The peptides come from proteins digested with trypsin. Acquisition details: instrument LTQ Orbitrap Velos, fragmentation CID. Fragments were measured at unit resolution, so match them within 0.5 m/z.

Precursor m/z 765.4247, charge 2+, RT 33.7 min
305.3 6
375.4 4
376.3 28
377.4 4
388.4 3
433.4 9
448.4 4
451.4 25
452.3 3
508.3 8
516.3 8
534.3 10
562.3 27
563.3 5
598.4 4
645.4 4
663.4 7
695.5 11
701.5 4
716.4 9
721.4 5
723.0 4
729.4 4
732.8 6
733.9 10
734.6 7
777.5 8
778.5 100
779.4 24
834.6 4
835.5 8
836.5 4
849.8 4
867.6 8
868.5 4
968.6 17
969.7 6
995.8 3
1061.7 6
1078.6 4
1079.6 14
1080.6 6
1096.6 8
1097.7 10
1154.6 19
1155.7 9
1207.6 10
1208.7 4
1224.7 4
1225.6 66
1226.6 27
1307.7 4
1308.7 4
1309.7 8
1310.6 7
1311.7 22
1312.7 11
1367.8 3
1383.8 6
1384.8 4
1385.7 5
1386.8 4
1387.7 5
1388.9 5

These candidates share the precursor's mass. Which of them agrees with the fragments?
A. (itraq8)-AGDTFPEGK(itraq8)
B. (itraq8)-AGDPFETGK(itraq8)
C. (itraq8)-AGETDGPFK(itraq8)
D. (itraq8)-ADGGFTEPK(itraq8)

C - (itraq8)-AGETDGPFK(itraq8). Ion types: b and y; matched: 8 for A, 8 for B, 14 for C and 5 for D.

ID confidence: 99%
Matched peaks:
b5 778.5
b1 376.3
b3 562.3
y1 451.4
b5 13C 779.4
y8 1154.6
y6 968.6
b8 1079.6
y3 695.5
a3 534.3
y7 1097.7
b2 433.4
y8 13C 1155.7
b6 835.5
y5 867.6
y4-H2O 734.6
b4 663.4
y6 13C 969.7
b8-H2O 1061.7
b3 13C 563.3
b6 13C 836.5
b4-H2O 645.4
y2 598.4
b1 13C 377.4
y5 13C 868.5
y1 13C 452.3